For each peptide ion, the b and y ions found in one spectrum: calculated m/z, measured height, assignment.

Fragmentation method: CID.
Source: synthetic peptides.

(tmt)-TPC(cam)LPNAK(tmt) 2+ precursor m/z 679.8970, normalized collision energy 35
(329.708) 2 "y4^2"
(331.218) 33 "b1"
(376.276) 11 "y1"
(386.250) 2 "y5^2"
(447.313) 6 "y2"
(514.792) 23 "y7^2"
(561.356) 5 "y3"
(588.301) 17 "b3"
(658.409) 100 "y4"
(701.385) 16 "b4"
(771.493) 10 "y5"
(912.481) 2 "b6"
(931.523) 3 "y6"
(983.518) 3 "b7"
(1028.576) 62 "y7"

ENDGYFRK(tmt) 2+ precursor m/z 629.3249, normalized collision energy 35
(376.276) 9 "y1"
(441.691) 3 "b7^2"
(450.269) 100 "y5^2"
(507.782) 3 "y6^2"
(564.804) 27 "y7^2"
(579.205) 1 "b5"
(882.374) 4 "b7"

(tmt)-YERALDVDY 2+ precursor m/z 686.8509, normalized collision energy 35
(297.108) 1 "y2"
(393.234) 1 "b1"
(431.753) 2 "b5^2"
(489.266) 61 "b6^2"
(522.276) 3 "b2"
(538.801) 7 "b7^2"
(596.314) 100 "b8^2"
(851.426) 2 "y7"
(977.525) 1 "b6"
(980.468) 1 "y8"
(1076.594) 1 "b7"

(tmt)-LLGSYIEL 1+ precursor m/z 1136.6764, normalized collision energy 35
(343.254) 5 "b1"
(456.338) 12 "b2"
(513.360) 10 "b3"
(600.392) 24 "b4"
(763.455) 58 "b5"
(794.429) 4 "y7"
(876.539) 76 "b6"
(1005.582) 100 "b7"

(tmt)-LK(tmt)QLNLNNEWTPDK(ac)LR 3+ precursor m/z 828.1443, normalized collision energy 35
(288.203) 1 "y2"
(343.254) 3 "b1"
(350.760) 3 "b2^2"
(414.789) 9 "b3^2"
(458.309) 29 "y3"
(471.331) 11 "b4^2"
(528.352) 45 "b5^2"
(573.336) 3 "y4"
(584.895) 22 "b6^2"
(641.916) 43 "b7^2"
(670.388) 50 "y5"
(698.937) 46 "b8^2"
(700.512) 16 "b2"
(763.459) 100 "b9^2"
(771.436) 35 "y6"
(856.498) 28 "b10^2"
(907.022) 41 "b11^2"
(941.655) 5 "b4"
(957.515) 42 "y7"
(1013.062) 32 "b13^2"
(1055.698) 9 "b5"
(1070.589) 9 "y15^2"
(1086.558) 9 "y8"
(1098.115) 4 "b14^2"
(1154.657) 16 "b15^2"
(1168.782) 6 "b6"
(1200.601) 12 "y9"
(1282.825) 3 "b7"
(1314.644) 9 "y10"
(1396.868) 1 "b8"
(1427.728) 3 "y11"
(1525.910) 3 "b9"
(1541.771) 3 "y12"

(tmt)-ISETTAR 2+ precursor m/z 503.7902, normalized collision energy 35
(175.119) 71 "y1"
(224.629) 4 "y4^2"
(246.156) 8 "y2"
(289.151) 7 "y5^2"
(332.667) 10 "y6^2"
(343.254) 41 "b1"
(347.204) 18 "y3"
(430.286) 32 "b2"
(448.251) 100 "y4"
(559.329) 66 "b3"
(577.294) 21 "y5"
(660.377) 36 "b4"
(664.326) 56 "y6"
(761.424) 51 "b5"
(832.461) 58 "b6"

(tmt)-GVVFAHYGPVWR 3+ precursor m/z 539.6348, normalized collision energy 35
(175.119) 3 "y1"
(230.637) 4 "y3^2"
(279.163) 1 "y4^2"
(361.198) 3 "y2"
(386.260) 3 "b2"
(389.206) 2 "y6^2"
(420.750) 76 "b6^2"
(457.735) 27 "y7^2"
(460.267) 1 "y3"
(485.328) 10 "b3"
(493.254) 5 "y8^2"
(502.282) 26 "b7^2"
(530.792) 28 "b8^2"
(557.319) 23 "y4"
(566.788) 1 "y9^2"
(614.341) 93 "y5"
(616.322) 5 "y10^2"
(628.853) 11 "b10^2"
(632.397) 23 "b4"
(703.434) 100 "b5"
(721.893) 6 "b11^2"
(777.404) 74 "y6"
(840.493) 5 "b6"
(914.463) 8 "y7"
(985.500) 1 "y8"

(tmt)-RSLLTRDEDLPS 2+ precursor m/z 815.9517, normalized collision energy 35
(386.271) 2 "b1"
(478.814) 4 "b6^2"
(536.327) 28 "b7^2"
(579.804) 1 "y10^2"
(586.387) 2 "b3"
(600.849) 8 "b8^2"
(658.362) 100 "b9^2"
(699.471) 1 "b4"
(714.904) 14 "b10^2"
(763.430) 15 "b11^2"
(800.519) 2 "b5"
(932.432) 1 "y8"
(1245.632) 3 "y11"

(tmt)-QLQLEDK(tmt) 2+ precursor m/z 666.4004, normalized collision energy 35
(358.229) 35 "b1"
(376.276) 100 "y1"
(471.313) 21 "b2"
(487.790) 2 "y6^2"
(491.303) 23 "y2"
(599.371) 34 "b3"
(620.345) 21 "y3"
(712.456) 17 "b4"
(733.429) 21 "y4"
(841.498) 23 "b5"
(861.488) 13 "y5"
(956.525) 79 "b6"
(974.572) 45 "y6"